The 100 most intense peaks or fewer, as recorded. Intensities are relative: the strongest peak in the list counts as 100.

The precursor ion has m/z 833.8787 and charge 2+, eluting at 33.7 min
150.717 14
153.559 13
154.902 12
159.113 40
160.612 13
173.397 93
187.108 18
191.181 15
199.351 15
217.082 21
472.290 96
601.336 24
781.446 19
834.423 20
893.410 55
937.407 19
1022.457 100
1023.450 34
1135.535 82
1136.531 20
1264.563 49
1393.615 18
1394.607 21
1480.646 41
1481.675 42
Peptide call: SVSEELEM[+31.9898]EEPSLR (high, 90%)
Elemental formula: C67H111N17O30S | Calculated mass: 1665.7403 Da | Precursor mass error: +1.5 ppm | Bonds covered: 8 of 13 | Neutral mass: 1665.743 Da | Order taken from the database: S1-V2, M8-E9, P11-R14
Fragment ions:
y8	1022.457
y4	472.290
y9	1135.535
y7	893.410
y10	1264.563
y12	1480.646
a2	159.113
y5	601.336
SE internal	217.082
y11 13C	1394.607
y9 13C	1136.531
y11	1393.615
b2	187.108

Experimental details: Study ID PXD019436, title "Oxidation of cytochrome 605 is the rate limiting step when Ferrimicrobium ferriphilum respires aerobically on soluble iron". The sample was taken from Ferrimicrobium acidiphilum DSM 19497. Protease for the digest: trypsin. For these measurements the instrument was Orbitrap Fusion and fragmentation was done by HCD.